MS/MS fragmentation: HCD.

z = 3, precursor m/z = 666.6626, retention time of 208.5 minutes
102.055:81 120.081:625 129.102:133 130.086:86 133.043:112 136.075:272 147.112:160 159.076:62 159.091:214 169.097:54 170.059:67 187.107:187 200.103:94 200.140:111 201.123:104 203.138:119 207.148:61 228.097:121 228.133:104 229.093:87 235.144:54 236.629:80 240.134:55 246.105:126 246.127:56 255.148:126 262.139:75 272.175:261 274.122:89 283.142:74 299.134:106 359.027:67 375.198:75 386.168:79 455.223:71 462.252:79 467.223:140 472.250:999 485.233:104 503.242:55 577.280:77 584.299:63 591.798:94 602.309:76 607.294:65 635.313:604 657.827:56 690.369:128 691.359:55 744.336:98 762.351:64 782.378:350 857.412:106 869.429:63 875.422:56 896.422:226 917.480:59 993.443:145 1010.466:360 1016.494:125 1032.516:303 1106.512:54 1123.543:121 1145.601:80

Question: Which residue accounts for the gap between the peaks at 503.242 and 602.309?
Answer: The residue matching the gap of 99.067 is valine (V), residue mass 99.068.

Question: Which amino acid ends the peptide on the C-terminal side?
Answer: It is alanine (A).

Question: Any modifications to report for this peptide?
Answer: Yes, carbamidomethylation on C8.

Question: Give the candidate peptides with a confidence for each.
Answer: SGTASVVC(cam)LLNNFYPREA
Confidence in the match: almost certain, 99%

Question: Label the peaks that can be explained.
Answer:
472.250	y4
120.081	F immonium
635.313	y5
1010.466	y8
782.378	y6
136.075	Y immonium
896.422	y7
187.107	internal SV
993.443	y8-NH3
246.105	b3
228.097	b3-H2O
1123.543	y9
133.043	C(cam) immonium
200.140	internal LN-CO
857.412	b9-H2O
299.134	b4-H2O
485.233	b6-H2O
228.133	internal LN
744.336	b8-H2O
274.122	internal C(cam)L
229.093	internal NN
102.055	E immonium
236.629	y4^2
386.168	b5-H2O
602.309	b7
375.198	y3
455.223	y4-NH3
762.351	b8
584.299	b7-H2O
159.076	internal GT
875.422	b9
246.127	internal C(cam)L-CO
503.242	b6
169.097	internal SV-H2O
1106.512	y9-NH3

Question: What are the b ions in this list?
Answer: b3, b6, b7, b8 and b9.